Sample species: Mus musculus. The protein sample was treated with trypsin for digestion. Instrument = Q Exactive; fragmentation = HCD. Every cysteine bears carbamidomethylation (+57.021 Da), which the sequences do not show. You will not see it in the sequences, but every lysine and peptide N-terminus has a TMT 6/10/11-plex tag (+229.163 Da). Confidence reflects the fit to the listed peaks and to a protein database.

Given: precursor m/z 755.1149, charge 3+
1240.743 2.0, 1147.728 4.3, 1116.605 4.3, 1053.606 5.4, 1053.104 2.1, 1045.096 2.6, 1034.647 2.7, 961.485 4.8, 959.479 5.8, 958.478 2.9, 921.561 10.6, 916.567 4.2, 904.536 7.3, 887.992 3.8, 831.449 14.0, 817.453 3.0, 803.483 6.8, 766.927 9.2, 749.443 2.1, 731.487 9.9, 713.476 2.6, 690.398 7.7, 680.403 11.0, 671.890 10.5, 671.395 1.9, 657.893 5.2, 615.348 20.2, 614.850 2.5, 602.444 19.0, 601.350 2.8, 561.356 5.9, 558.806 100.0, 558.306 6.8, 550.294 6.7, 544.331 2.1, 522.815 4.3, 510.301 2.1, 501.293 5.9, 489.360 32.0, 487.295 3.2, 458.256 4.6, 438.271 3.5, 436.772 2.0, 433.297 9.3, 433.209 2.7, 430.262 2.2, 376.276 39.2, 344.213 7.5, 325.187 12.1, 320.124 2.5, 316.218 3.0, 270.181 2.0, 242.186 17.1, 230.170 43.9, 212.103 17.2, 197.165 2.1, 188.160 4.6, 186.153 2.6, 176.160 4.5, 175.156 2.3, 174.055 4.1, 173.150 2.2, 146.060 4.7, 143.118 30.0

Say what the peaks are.
376.276 = y1; 489.360 = y2; 602.444 = y3; 731.487 = y4; 921.561 = y5; 1034.647 = y6; 1147.728 = y7; 344.213 = b1; 458.256 = b2; 436.772 = b4++; 501.293 = b5++; 1116.605 = b6; 558.806 = b6++; 615.348 = b7++; 671.890 = b8++; 766.927 = b9++; 831.449 = b10++; 887.992 = b11++; 713.476 = y4-H2O; 904.536 = y5-NH3; 550.294 = b6-NH3++; 316.218 = a1; 430.262 = a2; 749.443 = precursor-NH3+++; 320.124 = int. W[Trp->Kynurenin]E; 433.209 = int. IW[Trp->Kynurenin]E; 544.331 = int. GKE; 230.170 = cleaved tag

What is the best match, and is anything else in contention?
{"NNGKEDLIW[Trp->Kynurenin]EILK": "90%"}

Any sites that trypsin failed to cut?
1 skipped, after K4.